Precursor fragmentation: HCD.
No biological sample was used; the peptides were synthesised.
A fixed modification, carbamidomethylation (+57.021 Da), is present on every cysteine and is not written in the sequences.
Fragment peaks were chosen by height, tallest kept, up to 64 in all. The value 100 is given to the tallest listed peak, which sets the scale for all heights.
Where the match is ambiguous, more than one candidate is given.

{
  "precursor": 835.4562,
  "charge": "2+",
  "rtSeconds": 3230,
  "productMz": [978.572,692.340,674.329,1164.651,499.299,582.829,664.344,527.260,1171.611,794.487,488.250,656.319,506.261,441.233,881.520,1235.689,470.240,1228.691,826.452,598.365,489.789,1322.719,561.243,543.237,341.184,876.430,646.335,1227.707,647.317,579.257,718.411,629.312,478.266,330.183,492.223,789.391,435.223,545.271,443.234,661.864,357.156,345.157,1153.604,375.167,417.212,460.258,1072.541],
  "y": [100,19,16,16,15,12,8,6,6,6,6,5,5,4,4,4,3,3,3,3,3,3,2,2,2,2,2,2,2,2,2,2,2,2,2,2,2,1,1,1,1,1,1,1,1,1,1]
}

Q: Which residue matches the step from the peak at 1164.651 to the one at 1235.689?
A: The match is alanine (A): gap 71.038, residue mass 71.037.

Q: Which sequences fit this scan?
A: FSLSAWPSPVVPLGGR, 0.99

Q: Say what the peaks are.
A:
m/z 499.299: y_5
m/z 598.365: y_6
m/z 794.487: y_8
m/z 881.520: y_9
m/z 978.572: y_10
m/z 489.789: y_10(2+)
m/z 1164.651: y_11
m/z 582.829: y_11(2+)
m/z 1235.689: y_12
m/z 1322.719: y_13
m/z 661.864: y_13(2+)
m/z 718.411: y_14(2+)
m/z 435.223: b_4
m/z 506.261: b_5
m/z 692.340: b_6
m/z 789.391: b_7
m/z 876.430: b_8
m/z 1072.541: b_10
m/z 1171.611: b_11
m/z 330.183: b_3-H2O
m/z 417.212: b_4-H2O
m/z 488.250: b_5-H2O
m/z 674.329: b_6-H2O
m/z 1153.604: b_11-H2O
m/z 478.266: a_5
m/z 664.344: a_6
m/z 826.452: precursor-H2O(2+)
m/z 345.157: internal SAW

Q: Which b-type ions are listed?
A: b4, b5, b6, b7, b8, b10 and b11.

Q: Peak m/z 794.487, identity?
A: m/z 794.487 is assigned as y_8, that is, the last 8 residues (PVVPLGGR), charge 1+.

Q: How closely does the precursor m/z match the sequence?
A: By calculation the m/z is 835.4567, which means an error of -0.6 ppm.